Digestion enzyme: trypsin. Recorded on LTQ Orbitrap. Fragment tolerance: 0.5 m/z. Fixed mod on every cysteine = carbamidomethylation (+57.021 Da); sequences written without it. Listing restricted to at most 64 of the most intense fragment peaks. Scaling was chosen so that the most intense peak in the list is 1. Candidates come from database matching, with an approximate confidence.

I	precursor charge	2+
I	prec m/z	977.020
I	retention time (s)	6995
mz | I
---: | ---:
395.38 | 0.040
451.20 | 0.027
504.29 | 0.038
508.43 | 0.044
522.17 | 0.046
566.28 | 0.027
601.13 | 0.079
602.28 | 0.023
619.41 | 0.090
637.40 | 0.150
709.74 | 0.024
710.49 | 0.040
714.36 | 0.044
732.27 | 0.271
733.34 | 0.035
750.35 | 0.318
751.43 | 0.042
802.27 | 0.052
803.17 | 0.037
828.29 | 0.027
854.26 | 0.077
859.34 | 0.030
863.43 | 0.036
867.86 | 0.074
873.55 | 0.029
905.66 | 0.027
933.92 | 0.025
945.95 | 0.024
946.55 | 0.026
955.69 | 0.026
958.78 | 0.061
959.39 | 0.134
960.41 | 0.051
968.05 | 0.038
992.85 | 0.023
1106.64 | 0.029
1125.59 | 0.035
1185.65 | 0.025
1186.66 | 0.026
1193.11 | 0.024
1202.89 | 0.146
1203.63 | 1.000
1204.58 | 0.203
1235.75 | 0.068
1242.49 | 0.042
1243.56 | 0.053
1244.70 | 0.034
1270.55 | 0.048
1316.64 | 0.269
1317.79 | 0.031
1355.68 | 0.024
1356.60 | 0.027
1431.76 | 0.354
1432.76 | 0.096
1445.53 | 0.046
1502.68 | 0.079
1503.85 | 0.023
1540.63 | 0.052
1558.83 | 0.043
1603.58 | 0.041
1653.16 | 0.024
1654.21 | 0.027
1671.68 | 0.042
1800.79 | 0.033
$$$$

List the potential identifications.
AFMTADLPNELIELLEK(+6.02) (firm, 99%)

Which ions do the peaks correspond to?
395.38: y3 | 508.43: y4 | 637.40: y5 | 863.43: y7 | 1106.64: y9 | 1203.63: y10 | 1431.76: y12 | 1502.68: y13 | 451.20: b4 | 522.17: b5 | 1445.53: b13 | 1558.83: b14 | 1671.68: b15 | 1800.79: b16 | 504.29: b5-18 | 732.27: b7-18 | 1540.63: b14-18 | 619.41: y5-18 or b6-18 | 750.35: y6 or b7 | 1316.64: b12 or y11 | 968.05: precursor-18(2+) | 1204.58: y10 isotope | 1432.76: y12 isotope | 1503.85: y13 isotope

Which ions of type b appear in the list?
b4, b5, b13, b14, b15 and b16.

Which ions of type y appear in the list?
y3, y4, y5, y7, y9, y10, y12 and y13.

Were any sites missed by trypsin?
Missed cleavages: none.

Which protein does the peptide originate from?
Clathrin heavy chain 1 (Cltc, Q68FD5), residues 994 to 1010 (other genes whose proteins hold it: 1).